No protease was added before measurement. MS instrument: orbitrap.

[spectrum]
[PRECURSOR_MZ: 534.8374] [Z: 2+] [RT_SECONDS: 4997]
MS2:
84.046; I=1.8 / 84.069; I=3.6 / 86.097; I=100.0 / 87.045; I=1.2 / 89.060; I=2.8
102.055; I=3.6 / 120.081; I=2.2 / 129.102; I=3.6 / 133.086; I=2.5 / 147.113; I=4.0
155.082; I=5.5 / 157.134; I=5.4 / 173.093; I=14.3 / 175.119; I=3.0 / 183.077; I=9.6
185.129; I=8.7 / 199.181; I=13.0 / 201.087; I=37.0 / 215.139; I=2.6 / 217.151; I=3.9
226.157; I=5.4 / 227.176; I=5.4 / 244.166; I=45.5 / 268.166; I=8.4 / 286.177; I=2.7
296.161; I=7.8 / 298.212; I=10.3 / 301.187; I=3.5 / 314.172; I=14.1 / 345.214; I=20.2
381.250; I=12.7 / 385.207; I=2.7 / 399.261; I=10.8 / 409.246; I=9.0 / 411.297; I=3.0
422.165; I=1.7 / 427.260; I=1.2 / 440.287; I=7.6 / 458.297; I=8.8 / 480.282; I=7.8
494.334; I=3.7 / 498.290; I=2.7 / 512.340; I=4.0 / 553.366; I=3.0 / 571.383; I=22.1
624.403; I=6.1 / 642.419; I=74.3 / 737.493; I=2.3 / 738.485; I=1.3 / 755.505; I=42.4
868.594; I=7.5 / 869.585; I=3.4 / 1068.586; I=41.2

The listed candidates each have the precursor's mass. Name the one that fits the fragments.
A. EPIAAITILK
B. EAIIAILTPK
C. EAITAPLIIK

(B)

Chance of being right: 99%
Explained peaks:
84.046 → imm. E-H2O
86.097 → imm. L/I
102.055 → a1
129.102 → y1-H2O
147.113 → y1
157.134 → int. AI-CO
173.093 → a2
183.077 → b2-H2O
185.129 → int. AI
199.181 → int. II-CO
201.087 → b2
215.139 → int. LT
226.157 → y2-H2O
227.176 → int. II
244.166 → y2
286.177 → a3
296.161 → b3-H2O
298.212 → int. AII
314.172 → b3
345.214 → y3
399.261 → a4
409.246 → b4-H2O
411.297 → int. IIAI
427.260 → b4
440.287 → y4-H2O
458.297 → y4
480.282 → b5-H2O
498.290 → b5
571.383 → y5
624.403 → y6-H2O
642.419 → y6
737.493 → y7-H2O
738.485 → y7-NH3
755.505 → y7
868.594 → y8